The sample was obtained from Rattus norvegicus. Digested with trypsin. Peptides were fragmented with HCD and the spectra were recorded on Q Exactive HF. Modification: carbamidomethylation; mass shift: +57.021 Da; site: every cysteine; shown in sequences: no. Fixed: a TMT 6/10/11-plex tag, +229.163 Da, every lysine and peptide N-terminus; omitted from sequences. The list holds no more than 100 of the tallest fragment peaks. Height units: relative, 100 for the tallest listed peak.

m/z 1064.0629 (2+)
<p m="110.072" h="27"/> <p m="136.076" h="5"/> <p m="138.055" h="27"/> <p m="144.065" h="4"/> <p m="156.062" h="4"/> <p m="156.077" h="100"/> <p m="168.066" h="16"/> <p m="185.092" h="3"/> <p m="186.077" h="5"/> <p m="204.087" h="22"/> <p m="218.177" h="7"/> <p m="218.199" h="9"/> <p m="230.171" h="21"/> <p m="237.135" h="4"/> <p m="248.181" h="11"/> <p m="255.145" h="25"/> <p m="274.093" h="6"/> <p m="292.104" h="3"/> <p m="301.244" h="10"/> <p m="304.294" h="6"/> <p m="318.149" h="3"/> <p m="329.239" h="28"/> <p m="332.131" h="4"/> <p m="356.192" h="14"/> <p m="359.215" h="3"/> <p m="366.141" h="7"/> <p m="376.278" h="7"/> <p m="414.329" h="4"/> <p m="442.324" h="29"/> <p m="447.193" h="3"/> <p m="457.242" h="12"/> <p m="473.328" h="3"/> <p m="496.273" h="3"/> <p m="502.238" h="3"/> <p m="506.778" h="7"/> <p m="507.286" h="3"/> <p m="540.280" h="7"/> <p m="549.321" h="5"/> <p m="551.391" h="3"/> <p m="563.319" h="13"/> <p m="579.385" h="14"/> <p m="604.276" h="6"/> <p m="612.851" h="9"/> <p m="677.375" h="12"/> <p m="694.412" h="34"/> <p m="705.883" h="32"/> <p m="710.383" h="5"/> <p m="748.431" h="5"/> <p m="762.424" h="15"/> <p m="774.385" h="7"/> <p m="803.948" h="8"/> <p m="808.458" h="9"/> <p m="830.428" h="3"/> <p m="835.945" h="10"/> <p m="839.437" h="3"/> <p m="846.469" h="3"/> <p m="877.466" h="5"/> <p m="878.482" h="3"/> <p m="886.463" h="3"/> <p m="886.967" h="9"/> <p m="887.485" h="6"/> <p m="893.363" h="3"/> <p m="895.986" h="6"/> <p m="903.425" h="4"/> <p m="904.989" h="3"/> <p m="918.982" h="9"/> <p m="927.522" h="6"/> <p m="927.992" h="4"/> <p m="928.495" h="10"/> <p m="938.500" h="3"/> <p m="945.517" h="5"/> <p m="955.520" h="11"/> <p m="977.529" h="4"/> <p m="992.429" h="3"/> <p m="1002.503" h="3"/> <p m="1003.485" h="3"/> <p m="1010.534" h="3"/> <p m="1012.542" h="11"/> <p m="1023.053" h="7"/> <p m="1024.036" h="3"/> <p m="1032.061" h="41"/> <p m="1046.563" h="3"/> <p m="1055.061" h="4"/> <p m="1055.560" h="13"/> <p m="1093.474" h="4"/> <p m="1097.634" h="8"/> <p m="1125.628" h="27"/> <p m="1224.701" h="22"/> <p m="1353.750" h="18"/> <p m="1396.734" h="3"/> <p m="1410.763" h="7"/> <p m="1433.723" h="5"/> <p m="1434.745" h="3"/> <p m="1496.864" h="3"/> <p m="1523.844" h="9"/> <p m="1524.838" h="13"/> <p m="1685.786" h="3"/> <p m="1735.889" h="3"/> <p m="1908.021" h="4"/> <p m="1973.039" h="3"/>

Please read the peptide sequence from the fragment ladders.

For the precursor at m/z 1064.0629 in charge state 2+, the neutral mass is 2126.111 Da.

From the C-terminus, the y series, with water plus one proton (19.018) as its origin:
y1 156.077: +137.059 = H
y2 255.145: +99.068 = V
y3 356.192: +101.047 = T
y4 457.242: +101.050 = T
y5 604.276: +147.034 = M(+15.99)
y7 774.385: +170.109 = possibly A + V, or G + L/I (order not shown)
y8 903.425: +129.040 = E
y9 1002.503: +99.078 = V
y? 1433.723: +431.220 = unidentified residues
Last y ion to MH+: 693.40 = unidentified residues

b series (read from the N-terminus; start 1.007, a proton):
b1 329.239: +328.232 = V with the terminal +229.16
b2 442.324: +113.085 = L/I
b3 579.385: +137.061 = H
b4 694.412: +115.027 = D
b5 808.458: +114.046 = N
b6 955.520: +147.062 = F
b7 1012.542: +57.022 = G
b8 1125.628: +113.086 = L/I
b9 1224.701: +99.073 = V
b10 1353.750: +129.049 = E
b11 1410.763: +57.013 = G
b12 1523.844: +113.081 = L/I

With a calculated mass of 2126.103 Da, VIHDNFGIVEGLM[Oxidation]TTVH is the matched peptide. The mass differences alone cannot distinguish L from I.

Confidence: 99%
Matched peaks:
  156.077 y1
  255.145 y2
  356.192 y3
  457.242 y4
  604.276 y5
  774.385 y7
  903.425 y8
  1002.503 y9
  1433.723 y13
  1685.786 y15
  329.239 b1
  442.324 b2
  579.385 b3
  694.412 b4
  808.458 b5
  955.520 b6
  1012.542 b7
  1125.628 b8
  563.319 b8(2+)
  1224.701 b9
  612.851 b9(2+)
  1353.750 b10
  677.375 b10(2+)
  1410.763 b11
  705.883 b11(2+)
  1523.844 b12
  762.424 b12(2+)
  835.945 b13(2+)
  886.463 b14(2+)
  237.135 y2-H2O
  540.280 y5-CH4SO
  710.383 y7-CH4SO
  938.500 b6-NH3
  877.466 b14-H2O(2+)
  927.992 b15-H2O(2+)
  977.529 b16-H2O(2+)
  301.244 a1
  414.329 a2
  551.391 a3
  927.522 a6
  1097.634 a8
  1032.061 p-CH4SO(2+)
  1055.061 p-H2O(2+)
  1055.560 p-NH3(2+)
  318.149 internal GLM[Oxidation]
  447.193 internal EGLM[Oxidation]
  110.072 imm(H)
  230.171 cleaved tag
  1524.838 b12 isotope